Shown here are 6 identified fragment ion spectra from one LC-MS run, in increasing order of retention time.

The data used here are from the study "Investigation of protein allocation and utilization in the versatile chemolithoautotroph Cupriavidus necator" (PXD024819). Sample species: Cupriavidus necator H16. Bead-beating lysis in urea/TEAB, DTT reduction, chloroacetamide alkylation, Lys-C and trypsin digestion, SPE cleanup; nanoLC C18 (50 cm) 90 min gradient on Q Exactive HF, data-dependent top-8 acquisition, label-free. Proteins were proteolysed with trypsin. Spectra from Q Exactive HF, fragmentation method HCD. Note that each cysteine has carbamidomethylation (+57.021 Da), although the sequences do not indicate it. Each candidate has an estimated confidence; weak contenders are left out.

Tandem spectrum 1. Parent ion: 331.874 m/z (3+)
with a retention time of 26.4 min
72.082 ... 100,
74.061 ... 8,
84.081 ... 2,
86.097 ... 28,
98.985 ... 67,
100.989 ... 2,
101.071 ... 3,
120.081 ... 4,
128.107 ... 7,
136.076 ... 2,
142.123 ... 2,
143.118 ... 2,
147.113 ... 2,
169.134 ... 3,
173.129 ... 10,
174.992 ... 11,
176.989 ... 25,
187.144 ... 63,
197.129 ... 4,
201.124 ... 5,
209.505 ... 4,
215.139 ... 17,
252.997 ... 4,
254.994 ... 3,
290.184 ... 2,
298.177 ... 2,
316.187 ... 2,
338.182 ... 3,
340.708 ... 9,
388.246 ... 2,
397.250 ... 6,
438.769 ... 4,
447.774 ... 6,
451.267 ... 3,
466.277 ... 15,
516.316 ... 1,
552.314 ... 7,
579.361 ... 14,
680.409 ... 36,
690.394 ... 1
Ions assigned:
ion	m/z
V immonium	72.082
y1(2+)	74.061
K-NH3 immonium	84.081
L/I immonium	86.097
Y immonium	136.076
y1	147.113
a2	173.129
internal TL-CO	187.144
internal TL-H2O	197.129
b2	201.124
internal TL	215.139
y4(2+)	290.184
internal TLT-H2O	298.177
internal TLT	316.187
y5(2+)	340.708
y6-H2O(2+)	388.246
y6(2+)	397.250
y7-H2O(2+)	438.769
y7(2+)	447.774
y3	466.277
y4	579.361
y5	680.409
Sequences that fit:
#1 VTLTIYRK (0.99)
Formula: C46H80N12O12
Backbone bonds with an ion: 6 of 7
Taxon: Cupriavidus necator
Measured neutral mass: 992.600 Da

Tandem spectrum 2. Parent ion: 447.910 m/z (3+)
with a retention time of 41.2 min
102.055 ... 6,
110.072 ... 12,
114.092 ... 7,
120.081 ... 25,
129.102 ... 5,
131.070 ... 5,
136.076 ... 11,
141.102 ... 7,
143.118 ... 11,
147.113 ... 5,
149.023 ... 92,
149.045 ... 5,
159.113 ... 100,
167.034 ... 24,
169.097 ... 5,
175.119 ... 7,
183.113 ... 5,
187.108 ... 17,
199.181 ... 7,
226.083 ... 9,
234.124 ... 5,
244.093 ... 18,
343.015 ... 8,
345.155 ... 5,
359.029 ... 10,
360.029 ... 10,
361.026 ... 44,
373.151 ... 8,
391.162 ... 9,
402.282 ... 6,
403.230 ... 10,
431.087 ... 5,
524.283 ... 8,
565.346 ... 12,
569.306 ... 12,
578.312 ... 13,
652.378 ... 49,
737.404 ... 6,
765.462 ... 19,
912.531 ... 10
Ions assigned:
ion	m/z
E immonium	102.055
F immonium	120.081
y1-H2O	129.102
Y immonium	136.076
y1	147.113
a2	159.113
b2-H2O	169.097
b2	187.108
internal EN-H2O	226.083
internal EN	244.093
internal ENF-H2O	373.151
internal ENF	391.162
y3	402.282
y4	565.346
y9-H2O(2+)	569.306
y9(2+)	578.312
y5	652.378
y6	765.462
y7	912.531
Sequences that fit:
#1 SVENFLSYVRK (0.99)
Formula: C61H96N16O18
Backbone bonds with an ion: 7 of 10
Taxon: Cupriavidus necator
Measured neutral mass: 1340.708 Da

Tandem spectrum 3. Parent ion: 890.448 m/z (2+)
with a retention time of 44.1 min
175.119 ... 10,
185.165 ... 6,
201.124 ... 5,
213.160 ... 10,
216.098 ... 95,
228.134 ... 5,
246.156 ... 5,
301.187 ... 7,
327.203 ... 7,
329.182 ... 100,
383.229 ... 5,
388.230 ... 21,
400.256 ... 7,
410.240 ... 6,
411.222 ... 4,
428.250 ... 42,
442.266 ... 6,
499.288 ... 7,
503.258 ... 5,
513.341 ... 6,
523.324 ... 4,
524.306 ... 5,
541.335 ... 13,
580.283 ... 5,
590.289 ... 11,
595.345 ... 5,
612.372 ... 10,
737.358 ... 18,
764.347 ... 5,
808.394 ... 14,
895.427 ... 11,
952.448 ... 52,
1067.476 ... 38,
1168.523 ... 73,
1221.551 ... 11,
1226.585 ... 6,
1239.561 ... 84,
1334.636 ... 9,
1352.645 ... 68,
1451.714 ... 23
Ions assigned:
ion	m/z
y1	175.119
internal IV-CO	185.165
internal IV	213.160
b2	216.098
internal NI	228.134
y2	246.156
a3	301.187
internal NIV	327.203
b3	329.182
y4	388.230
a4	400.256
b4-H2O	410.240
b4-NH3	411.222
b4	428.250
y5	503.258
a5	513.341
b5-H2O	523.324
b5-NH3	524.306
b5	541.335
y6	590.289
b6-NH3	595.345
b6	612.372
y7	737.358
y8	808.394
y9	895.427
y10	952.448
y11	1067.476
y12	1168.523
y13-H2O	1221.551
y13	1239.561
y14-H2O	1334.636
y14	1352.645
y15	1451.714
Sequences that fit:
#1 TNIVLATDGSAFSDAAAR (0.99)
Formula: C75H122N22O28
Backbone bonds with an ion: 15 of 17
Measured neutral mass: 1778.881 Da

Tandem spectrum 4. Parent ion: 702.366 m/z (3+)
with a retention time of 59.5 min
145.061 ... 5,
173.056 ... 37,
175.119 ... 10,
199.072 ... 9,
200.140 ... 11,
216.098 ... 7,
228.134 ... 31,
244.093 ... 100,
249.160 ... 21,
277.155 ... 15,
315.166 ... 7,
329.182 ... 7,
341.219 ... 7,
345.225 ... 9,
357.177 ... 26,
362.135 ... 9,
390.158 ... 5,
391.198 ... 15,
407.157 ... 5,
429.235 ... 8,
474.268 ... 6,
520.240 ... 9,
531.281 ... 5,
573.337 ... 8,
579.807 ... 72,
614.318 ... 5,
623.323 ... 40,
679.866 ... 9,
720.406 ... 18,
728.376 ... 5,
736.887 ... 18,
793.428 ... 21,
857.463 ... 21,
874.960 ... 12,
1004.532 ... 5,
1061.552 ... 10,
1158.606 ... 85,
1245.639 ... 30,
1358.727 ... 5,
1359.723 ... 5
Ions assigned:
ion	m/z
a2	145.061
b2	173.056
y1	175.119
internal LN-CO	200.140
a3	216.098
internal LN	228.134
b3	244.093
internal LY-CO	249.160
internal LY	277.155
internal NLS	315.166
a4	329.182
internal LNL	341.219
y3	345.225
b4	357.177
internal YLN	391.198
y7(2+)	429.235
y4	474.268
b5	520.240
y9(2+)	531.281
y5	573.337
y10(2+)	579.807
y11-H2O(2+)	614.318
y11(2+)	623.323
y12(2+)	679.866
y6	720.406
y13-NH3(2+)	728.376
y13(2+)	736.887
y14(2+)	793.428
y7	857.463
y15(2+)	874.960
y8	1004.532
y9	1061.552
y10	1158.606
y11	1245.639
y12	1358.727
y12+i	1359.723
Sequences that fit:
#1 DGALYLNLSPGFHFVEAVR (0.99)
Formula: C98H145N25O27
Backbone bonds with an ion: 16 of 18
Taxon: Cupriavidus necator
Measured neutral mass: 2104.076 Da

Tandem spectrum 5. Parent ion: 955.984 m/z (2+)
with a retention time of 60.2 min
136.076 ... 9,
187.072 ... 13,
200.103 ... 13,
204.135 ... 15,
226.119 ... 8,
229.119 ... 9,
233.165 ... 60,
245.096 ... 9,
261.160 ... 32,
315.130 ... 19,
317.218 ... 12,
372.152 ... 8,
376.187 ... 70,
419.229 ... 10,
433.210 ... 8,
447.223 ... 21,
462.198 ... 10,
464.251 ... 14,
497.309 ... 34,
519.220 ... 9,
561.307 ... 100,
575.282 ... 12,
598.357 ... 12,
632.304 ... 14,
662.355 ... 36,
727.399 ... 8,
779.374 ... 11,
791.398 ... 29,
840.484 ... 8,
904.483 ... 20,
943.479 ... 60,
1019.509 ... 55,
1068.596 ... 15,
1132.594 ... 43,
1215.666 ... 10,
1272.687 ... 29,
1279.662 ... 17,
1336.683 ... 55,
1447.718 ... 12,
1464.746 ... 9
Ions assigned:
ion	m/z
internal DA	187.072
internal AQ	200.103
y2	204.135
internal LD	229.119
a2	233.165
internal PM(+15.99)	245.096
b2	261.160
internal DAQ	315.130
y3	317.218
internal DAQG	372.152
b3	376.187
a4	419.229
internal GFID	433.210
b4	447.223
y4	464.251
y5-CH4SO	497.309
y5	561.307
b5	575.282
y6-CH4SO	598.357
b6	632.304
y6	662.355
y7-CH4SO	727.399
b7	779.374
y7	791.398
y8-CH4SO	840.484
y8	904.483
y9	1019.509
y10-CH4SO	1068.596
y10	1132.594
y11-CH4SO	1215.666
y12-CH4SO	1272.687
y11	1279.662
y12	1336.683
b13	1447.718
y13	1464.746
Sequences that fit:
#1 FLDAQGFIDIETPM(+15.99)LGK (0.99)
Formula: C87H135N19O27S
Backbone bonds with an ion: 14 of 16
Taxon: Cupriavidus necator
Measured neutral mass: 1909.953 Da

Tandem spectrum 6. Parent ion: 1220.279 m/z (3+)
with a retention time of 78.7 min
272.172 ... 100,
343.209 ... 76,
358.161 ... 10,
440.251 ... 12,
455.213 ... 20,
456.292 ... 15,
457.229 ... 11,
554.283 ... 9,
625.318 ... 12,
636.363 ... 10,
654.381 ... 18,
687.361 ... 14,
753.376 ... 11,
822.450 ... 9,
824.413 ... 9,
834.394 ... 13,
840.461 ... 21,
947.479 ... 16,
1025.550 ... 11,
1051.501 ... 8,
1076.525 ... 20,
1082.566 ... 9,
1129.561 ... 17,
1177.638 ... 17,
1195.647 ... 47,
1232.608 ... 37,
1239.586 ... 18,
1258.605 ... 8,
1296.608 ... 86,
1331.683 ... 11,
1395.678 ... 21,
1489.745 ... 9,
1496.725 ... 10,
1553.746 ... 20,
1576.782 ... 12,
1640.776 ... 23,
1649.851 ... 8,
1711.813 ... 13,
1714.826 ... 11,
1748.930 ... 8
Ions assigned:
ion	m/z
y2	272.172
y3	343.209
internal IDE	358.161
b5	440.251
internal PIDE	455.213
y4	456.292
internal IDEV	457.229
internal PIDEV	554.283
internal PIDEVA	625.318
b7	654.381
y6	687.361
b8-H2O	822.450
y7	834.394
b8	840.461
y8	947.479
b10	1025.550
y9	1076.525
b11	1082.566
b12-H2O	1177.638
b12	1195.647
y11-CH4SO	1232.608
y10	1239.586
y11	1296.608
y12-CH4SO	1331.683
y12	1395.678
y14-CH4SO	1489.745
y13	1496.725
y14	1553.746
y15-CH4SO	1576.782
y15	1640.776
b16	1649.851
y16	1711.813
b17	1748.930
Sequences that fit:
#1 VGSPVTLWGQGLPIDEVAQASGTVGYELM(+15.99)CALAPR (0.99)
Formula: C161H256N42O51S2
Backbone bonds with an ion: 22 of 34
Taxon: Cupriavidus necator
Measured neutral mass: 3657.815 Da